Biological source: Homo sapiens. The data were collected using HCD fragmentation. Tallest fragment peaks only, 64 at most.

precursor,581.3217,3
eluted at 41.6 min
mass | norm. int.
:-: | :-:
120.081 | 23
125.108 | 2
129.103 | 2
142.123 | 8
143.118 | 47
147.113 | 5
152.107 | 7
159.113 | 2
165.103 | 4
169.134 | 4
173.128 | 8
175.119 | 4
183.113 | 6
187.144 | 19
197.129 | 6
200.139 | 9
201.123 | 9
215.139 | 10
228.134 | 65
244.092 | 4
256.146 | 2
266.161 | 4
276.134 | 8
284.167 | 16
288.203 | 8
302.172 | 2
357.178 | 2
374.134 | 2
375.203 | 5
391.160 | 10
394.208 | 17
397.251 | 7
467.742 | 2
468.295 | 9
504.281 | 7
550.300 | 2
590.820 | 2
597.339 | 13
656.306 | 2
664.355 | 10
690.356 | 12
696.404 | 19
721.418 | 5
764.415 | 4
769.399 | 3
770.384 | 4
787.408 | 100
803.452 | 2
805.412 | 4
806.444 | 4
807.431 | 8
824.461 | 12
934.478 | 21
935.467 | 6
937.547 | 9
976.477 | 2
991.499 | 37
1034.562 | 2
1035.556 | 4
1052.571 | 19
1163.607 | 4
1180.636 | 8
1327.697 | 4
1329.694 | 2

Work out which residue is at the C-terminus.
It is lysine (K).

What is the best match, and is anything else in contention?
#1 LTSLFQDLQVEALHK	99%

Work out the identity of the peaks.
imm F at 120.081 | y1-H2O at 129.103 | y1 at 147.113 | SL-CO internal at 173.128 | SL-H2O internal at 183.113 | a2 at 187.144 | b2-H2O at 197.129 | QV-CO internal at 200.139 | SL internal at 201.123 | b2 at 215.139 | QV internal at 228.134 | QD internal at 244.092 | y2-H2O at 266.161 | FQ internal at 276.134 | b3 at 302.172 | QDL internal at 357.178 | FQD internal at 391.160 | y3 at 397.251 | y4 at 468.295 | y10++ at 590.820 | y5 at 597.339 | y11++ at 664.355 | y6 at 696.404 | y13++ at 764.415 | b7-H2O at 787.408 | b7 at 805.412 | y7-H2O at 806.444 | y7-NH3 at 807.431 | y7 at 824.461 | y8 at 937.547 | y9-H2O at 1034.562 | y9-NH3 at 1035.556 | y9 at 1052.571 | y10-NH3 at 1163.607 | y10 at 1180.636 | y11 at 1327.697